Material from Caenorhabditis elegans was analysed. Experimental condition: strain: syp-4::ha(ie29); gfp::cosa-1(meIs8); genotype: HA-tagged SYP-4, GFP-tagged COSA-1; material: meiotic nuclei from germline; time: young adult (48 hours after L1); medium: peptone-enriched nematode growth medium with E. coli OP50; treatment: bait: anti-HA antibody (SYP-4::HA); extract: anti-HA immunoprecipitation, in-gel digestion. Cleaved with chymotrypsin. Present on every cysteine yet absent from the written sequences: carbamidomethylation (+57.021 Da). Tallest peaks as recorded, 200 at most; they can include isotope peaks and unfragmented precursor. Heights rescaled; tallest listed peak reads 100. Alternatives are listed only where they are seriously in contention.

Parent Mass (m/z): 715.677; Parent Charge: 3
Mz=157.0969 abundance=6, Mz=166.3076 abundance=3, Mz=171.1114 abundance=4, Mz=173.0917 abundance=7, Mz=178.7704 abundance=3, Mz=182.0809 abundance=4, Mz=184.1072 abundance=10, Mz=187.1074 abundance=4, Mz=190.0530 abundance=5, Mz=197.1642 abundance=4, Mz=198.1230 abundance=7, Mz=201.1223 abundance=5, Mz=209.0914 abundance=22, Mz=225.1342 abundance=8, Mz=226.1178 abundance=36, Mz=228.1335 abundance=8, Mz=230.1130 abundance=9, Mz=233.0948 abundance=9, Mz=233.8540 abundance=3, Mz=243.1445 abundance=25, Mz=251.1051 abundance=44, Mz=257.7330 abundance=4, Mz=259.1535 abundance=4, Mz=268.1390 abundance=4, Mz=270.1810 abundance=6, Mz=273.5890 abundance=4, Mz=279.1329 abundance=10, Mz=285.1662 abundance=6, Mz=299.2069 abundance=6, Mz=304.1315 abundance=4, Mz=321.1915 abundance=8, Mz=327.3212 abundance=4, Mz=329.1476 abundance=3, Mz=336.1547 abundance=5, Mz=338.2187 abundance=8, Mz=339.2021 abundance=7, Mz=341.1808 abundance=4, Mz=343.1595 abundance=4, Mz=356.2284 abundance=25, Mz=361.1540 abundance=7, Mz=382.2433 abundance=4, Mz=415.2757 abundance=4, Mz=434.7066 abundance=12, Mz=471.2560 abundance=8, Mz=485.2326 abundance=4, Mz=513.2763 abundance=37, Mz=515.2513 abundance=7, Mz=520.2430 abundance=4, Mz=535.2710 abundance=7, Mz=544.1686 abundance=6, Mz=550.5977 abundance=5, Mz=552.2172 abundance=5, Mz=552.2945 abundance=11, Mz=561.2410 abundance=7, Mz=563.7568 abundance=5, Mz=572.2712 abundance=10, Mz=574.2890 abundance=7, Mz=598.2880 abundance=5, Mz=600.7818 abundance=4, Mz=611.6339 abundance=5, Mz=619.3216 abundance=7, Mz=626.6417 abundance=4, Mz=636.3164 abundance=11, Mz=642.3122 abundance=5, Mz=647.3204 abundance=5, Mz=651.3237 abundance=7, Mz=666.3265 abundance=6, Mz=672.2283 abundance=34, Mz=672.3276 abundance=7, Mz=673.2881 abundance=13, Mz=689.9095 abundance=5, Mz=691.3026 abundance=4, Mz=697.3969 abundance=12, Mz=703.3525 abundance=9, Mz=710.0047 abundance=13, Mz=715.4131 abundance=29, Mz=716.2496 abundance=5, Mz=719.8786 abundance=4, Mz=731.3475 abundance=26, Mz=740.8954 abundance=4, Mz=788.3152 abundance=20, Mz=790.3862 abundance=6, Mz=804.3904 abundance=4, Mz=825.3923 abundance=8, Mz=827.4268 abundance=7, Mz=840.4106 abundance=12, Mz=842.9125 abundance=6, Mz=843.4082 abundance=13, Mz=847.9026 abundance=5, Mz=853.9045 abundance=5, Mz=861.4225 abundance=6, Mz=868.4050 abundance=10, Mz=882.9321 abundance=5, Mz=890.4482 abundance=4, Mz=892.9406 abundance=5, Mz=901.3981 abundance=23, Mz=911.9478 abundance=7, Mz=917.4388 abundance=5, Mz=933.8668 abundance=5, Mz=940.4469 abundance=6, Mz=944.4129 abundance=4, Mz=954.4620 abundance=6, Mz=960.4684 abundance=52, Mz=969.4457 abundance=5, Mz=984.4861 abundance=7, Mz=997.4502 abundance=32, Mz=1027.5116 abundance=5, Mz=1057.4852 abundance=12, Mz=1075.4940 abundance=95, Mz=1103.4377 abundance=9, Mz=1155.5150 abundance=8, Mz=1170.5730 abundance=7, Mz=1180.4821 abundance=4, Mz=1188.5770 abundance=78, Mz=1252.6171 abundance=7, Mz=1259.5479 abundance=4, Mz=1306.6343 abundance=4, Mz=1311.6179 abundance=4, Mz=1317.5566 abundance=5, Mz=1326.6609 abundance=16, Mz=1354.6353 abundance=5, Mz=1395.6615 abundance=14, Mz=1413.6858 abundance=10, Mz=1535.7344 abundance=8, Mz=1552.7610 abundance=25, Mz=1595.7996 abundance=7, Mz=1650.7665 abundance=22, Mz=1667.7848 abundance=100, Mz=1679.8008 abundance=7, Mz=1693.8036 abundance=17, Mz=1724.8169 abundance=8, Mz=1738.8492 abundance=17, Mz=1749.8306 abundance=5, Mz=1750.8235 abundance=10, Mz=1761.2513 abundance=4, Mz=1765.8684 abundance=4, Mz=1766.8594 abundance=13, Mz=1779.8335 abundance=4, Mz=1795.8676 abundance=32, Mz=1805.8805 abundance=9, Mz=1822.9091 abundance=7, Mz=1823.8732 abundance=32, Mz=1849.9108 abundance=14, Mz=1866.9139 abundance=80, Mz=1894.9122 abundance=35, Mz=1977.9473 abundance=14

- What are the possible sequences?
  AGRIDSMHEVRGKDDVGATM
Est. probability: 99%
Competing matches: n/a

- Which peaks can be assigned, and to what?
  228.1335 int VGA, 230.1130 int GAT, 233.0948 y2-H2O, 251.1051 y2, 268.1390 b3-NH3, 285.1662 b3, 304.1315 y3-H2O, 343.1595 int DVGA, 361.1540 y4-H2O, 434.7066 b8^2+, 513.2763 b5, 703.3525 a7, 710.0047 prec-NH3^3+, 731.3475 b7, 825.3923 b15-H2O^2+, 840.4106 a8, 868.4050 b8, 997.4502 b9, 1252.6171 b11, 1535.7344 b14-NH3, 1552.7610 b14, 1650.7665 b15-NH3, 1667.7848 b15, 1738.8492 a16, 1749.8306 b16-NH3, 1750.8235 b16-NH3 isotope, 1766.8594 b16, 1805.8805 b17-H2O, 1823.8732 b17, 1866.9139 a18, 1894.9122 b18, 1977.9473 b19-H2O

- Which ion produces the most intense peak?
  The ion b15 gives the peak at m/z 1667.7848; it corresponds to the first 15 residues (AGRIDSMHEVRGKDD), charge 1+.

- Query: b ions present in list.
  b3, b5, b7, b8, b9, b11, b14, b15, b16, b17 and b18.

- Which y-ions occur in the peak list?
  y2.